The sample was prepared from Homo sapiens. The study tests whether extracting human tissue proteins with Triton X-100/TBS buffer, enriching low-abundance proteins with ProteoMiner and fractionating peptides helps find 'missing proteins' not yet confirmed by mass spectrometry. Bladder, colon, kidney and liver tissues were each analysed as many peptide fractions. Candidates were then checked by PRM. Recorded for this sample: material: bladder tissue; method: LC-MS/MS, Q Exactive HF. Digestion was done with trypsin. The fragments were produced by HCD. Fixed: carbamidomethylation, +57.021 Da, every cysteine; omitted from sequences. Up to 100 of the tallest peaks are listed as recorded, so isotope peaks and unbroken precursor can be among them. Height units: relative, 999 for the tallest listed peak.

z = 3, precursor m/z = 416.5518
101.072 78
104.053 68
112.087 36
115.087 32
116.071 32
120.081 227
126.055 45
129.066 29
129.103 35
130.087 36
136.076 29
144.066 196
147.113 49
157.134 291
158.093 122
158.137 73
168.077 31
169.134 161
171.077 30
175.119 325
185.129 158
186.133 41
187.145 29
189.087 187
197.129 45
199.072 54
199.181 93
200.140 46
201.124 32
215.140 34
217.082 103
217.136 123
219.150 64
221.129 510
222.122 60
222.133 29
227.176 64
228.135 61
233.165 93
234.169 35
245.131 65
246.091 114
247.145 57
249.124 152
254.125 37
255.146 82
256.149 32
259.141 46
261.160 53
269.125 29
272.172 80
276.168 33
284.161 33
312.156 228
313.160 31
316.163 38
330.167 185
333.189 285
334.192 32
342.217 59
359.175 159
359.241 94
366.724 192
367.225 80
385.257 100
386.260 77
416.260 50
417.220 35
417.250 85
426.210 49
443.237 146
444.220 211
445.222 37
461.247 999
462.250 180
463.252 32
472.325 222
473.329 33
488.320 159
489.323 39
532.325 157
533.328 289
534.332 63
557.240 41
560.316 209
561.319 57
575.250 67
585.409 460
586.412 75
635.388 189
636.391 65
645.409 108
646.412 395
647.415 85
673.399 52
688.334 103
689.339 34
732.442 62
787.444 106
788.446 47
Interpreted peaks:
- y1, 175.119
- y2, 276.168
- y3, 333.189
- y4, 461.247
- y5, 560.316
- y6, 673.399
- y7, 787.444
- b2, 217.082
- b3, 330.167
- b5, 575.250
- b6, 688.334
- y1-17, 158.093
- y2-17, 259.141
- y3-17, 316.163
- y4-18, 443.237
- y4-17, 444.220
- y4-18(2+), 222.122
- b2-18, 199.072
- b3-18, 312.156
- b5-18, 557.240
- a2, 189.087
- internal LMN, 359.175
- immonium Q, 101.072
- immonium M, 104.053
- immonium R-17, 112.087
- b3-18 M+1, 313.160
- y3 M+1, 334.192
- y4-17 M+1, 445.222
- y4 M+1, 462.250
- y4 M+2, 463.252
- y5 M+1, 561.319
- b6 M+1, 689.339
- y7 M+1, 788.446
Suggested sequence: DTLMNLVQGTR
Probability: 0.99
PTMs: none
Formula: C51H90N16O18S
Calculated monoisotopic mass: 1246.6340 Da
Error: -0.3 ppm
Species: Homo sapiens